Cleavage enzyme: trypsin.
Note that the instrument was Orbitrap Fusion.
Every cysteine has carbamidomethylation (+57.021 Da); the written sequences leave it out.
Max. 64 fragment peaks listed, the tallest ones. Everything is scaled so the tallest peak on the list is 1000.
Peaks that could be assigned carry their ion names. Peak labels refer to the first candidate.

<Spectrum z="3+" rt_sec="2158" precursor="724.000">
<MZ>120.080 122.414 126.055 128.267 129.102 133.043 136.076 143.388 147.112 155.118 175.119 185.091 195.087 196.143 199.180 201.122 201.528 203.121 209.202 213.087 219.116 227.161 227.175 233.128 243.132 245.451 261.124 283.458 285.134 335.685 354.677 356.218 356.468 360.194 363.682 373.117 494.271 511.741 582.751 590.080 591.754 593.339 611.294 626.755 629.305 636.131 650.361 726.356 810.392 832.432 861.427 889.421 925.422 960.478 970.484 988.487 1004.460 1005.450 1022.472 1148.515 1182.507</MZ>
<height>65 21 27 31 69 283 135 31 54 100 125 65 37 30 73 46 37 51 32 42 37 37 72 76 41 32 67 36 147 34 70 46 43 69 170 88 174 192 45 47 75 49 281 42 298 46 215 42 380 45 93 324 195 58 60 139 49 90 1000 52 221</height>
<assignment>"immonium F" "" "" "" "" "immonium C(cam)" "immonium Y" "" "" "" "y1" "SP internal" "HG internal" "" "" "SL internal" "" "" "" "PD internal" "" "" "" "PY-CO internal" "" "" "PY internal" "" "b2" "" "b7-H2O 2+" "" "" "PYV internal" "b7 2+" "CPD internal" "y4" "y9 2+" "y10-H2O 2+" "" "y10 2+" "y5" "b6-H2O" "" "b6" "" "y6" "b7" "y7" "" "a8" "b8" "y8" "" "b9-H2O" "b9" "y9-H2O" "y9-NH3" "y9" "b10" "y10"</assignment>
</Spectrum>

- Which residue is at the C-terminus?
  Arginine [R].

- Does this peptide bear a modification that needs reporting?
  The answer is no.

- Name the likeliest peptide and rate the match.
  1. FHGSLSPYVCPDCGVTFAR: 99%

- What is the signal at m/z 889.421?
  At m/z 889.421 the ion is b8, which denotes the first 8 residues (FHGSLSPY), charge 1+.

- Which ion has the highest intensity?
  At m/z 1022.472 the ion is y9, which denotes the last 9 residues (PDCGVTFAR), charge 1+.

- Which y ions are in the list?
  y1, y4, y5, y6, y7, y8, y9 and y10.